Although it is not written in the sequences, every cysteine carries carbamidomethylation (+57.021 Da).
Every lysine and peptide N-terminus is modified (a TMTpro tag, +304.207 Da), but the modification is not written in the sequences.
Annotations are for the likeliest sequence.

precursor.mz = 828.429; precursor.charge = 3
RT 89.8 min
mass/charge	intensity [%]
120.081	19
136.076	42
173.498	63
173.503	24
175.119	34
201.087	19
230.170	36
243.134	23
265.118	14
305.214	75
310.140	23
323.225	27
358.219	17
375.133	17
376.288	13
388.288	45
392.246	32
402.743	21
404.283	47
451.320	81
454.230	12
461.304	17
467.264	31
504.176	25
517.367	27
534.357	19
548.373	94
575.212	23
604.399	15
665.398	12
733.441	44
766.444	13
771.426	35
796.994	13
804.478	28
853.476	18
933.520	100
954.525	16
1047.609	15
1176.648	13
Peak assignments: 136.076 is immonium Y | 305.214 is cleaved tag | 376.288 is a1+ | 404.283 is b1+ | 451.320 is y1+ | 517.367 is b2+ | 604.399 is b3+ | 733.441 is b4+ | 804.478 is b5+ | 933.520 is b6+
Call: VISEAELEEYTSTM[+15.9949]EK
Posterior probability: 90%
Formula: C95[13C]14H177N19[15N]4O39S
Calculated mass: 2482.2646 Da
Cleavages seen: 7 of 15
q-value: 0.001
Neutral mass: 2482.265 Da
Residues the ladder does not order: L7-E15

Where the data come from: The sample analysed here came from Rattus norvegicus. Experimental condition: material: whole brain. Protein cleavage by trypsin. Instrument and fragmentation method: Orbitrap Fusion, HCD.